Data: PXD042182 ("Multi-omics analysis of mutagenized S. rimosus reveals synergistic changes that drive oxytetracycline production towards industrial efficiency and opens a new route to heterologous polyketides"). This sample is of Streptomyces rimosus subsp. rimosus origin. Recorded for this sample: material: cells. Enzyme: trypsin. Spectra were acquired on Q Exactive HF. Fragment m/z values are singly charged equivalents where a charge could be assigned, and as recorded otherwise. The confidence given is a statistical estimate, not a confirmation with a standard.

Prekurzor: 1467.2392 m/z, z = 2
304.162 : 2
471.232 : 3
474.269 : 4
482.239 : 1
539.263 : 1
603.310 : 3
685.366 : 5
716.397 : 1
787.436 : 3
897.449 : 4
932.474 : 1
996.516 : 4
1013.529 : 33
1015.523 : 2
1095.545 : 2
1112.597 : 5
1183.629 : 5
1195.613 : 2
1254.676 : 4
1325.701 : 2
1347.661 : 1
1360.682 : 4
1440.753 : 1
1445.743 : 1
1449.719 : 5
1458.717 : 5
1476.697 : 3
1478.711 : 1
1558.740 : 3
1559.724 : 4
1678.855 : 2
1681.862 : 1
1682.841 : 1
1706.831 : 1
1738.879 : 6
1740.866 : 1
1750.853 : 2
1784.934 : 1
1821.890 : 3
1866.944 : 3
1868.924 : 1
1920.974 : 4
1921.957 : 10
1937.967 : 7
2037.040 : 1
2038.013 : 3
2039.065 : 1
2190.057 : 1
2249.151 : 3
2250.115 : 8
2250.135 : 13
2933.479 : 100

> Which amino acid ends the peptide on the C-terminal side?
Arginine [R].

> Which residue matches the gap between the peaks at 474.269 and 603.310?
That is a gap of 129.041, so it matches glutamate (E) (residue mass 129.043).

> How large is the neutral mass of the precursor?
It comes to 2932.464 Da, via (m/z − 1.00728) × 2.

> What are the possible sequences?
#1 TLGGGGGGKPDVAQGGGQNAAAVPEAIEAVER (near certain)

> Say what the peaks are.
2933.48 (precursor) | 1013.53 (y9) | 1937.97 (y20) | 1738.88 (y18) | 1112.60 (y10) | 685.37 (b9) | 1458.72 (precursor-NH3(2+)) | 1183.63 (y11) | 897.45 (b11) | 1254.68 (y12) | 996.52 (b12) | 474.27 (y4) | 1920.97 (b23) | 1821.89 (b22) | 787.44 (y7) | 2249.15 (y23) | 1866.94 (y19) | 603.31 (y5) | 1195.61 (b14) | 1750.85 (b21) | 304.16 (y2) | 1325.70 (y13) | 482.24 (b7-H2O) | 2037.04 (y21) | 716.40 (y6) | 1681.86 (y17) | 539.26 (b8-H2O)

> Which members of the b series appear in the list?
b9, b11, b12, b14, b21, b22 and b23.

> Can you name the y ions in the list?
y2, y4, y5, y6, y7, y9, y10, y11, y12, y13, y17, y18, y19, y20, y21 and y23.

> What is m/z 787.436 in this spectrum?
The identity of the m/z 787.436 peak is y7: the last 7 residues (AIEAVER), charge 1+.